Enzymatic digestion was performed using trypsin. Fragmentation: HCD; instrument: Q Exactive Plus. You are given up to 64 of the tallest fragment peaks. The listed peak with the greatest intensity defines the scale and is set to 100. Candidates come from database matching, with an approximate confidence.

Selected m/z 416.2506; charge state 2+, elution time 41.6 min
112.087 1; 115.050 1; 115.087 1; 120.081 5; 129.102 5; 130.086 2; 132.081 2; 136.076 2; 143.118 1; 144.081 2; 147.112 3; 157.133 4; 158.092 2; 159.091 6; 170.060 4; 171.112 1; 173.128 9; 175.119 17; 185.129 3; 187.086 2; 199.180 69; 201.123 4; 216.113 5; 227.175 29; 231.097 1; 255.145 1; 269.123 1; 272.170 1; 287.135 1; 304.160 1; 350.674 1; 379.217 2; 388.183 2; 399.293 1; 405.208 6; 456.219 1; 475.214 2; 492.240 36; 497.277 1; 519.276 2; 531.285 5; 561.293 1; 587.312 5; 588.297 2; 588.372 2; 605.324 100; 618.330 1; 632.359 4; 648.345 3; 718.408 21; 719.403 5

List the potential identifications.
LLLSTER 99%

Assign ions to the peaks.
175.119: y1+ | 304.160: y2+ | 405.208: y3+ | 492.240: y4+ | 605.324: y5+ | 718.408: y6+ | 227.175: b2+ | 158.092: y1-NH3+ | 287.135: y2-NH3+ | 388.183: y3-NH3+ | 475.214: y4-NH3+ | 587.312: y5-H2O+ | 588.297: y5-NH3+ | 199.180: a2+ | 173.128: internal LS-CO | 201.123: internal LS | 231.097: internal TE | 112.087: imm(R-NH3)

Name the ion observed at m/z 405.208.
Ion: y3+. m/z: 405.208. Corresponds to the last 3 residues (TER), charge 1+.

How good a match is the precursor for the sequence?
m/z (calc) = 416.2504; error = +0.6 ppm.